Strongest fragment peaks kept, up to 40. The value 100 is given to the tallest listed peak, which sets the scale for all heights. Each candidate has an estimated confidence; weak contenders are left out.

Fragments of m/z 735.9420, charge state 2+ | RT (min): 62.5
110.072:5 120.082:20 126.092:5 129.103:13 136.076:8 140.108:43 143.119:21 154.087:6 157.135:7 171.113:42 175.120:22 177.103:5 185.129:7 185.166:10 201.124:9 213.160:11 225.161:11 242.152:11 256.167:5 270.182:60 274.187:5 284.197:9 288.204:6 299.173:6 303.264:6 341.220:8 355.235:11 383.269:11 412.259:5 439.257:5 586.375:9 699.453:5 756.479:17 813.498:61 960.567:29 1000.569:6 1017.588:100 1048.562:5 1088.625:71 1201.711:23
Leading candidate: AVVLAGFGGLNK(+56.03)LR
Confidence: fairly high
Not ruled out: nothing close
Mods: propionylation on K12
Chemical formula: C68H115N19O17
Calculated mass: 1469.8718 Da
Backbone bonds with an ion: 11 of 13
Organism: Homo sapiens
Peak identities:
m/z 175.120: y1 +R
m/z 288.204: y2 +L
m/z 586.375: y4 +NK(+56.03)
m/z 699.453: y5 +L
m/z 756.479: y6 +G
m/z 813.498: y7 +G
m/z 960.567: y8 +F
m/z 1017.588: y9 +G
m/z 1088.625: y10 +A
m/z 1201.711: y11 +L
m/z 171.113: b2 +AV
m/z 270.182: b3 +V
m/z 383.269: b4 +L
m/z 1000.569: y9-NH3
m/z 143.119: a2
m/z 157.135: int(LA-CO)
m/z 185.129: int(LA)
m/z 185.166: int(VL-CO)
m/z 213.160: int(VL)
m/z 242.152: int(LAG)
m/z 284.197: int(VLA)
m/z 299.173: int(NK(+56.03))
m/z 341.220: int(VLAG)
m/z 412.259: int(LNK(+56.03))
m/z 120.082: immonium F

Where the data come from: The origin of the sample is Homo sapiens. The proteins underwent trypsin digestion. Fragmentation was carried out by HCD, with Q Exactive HF as the instrument.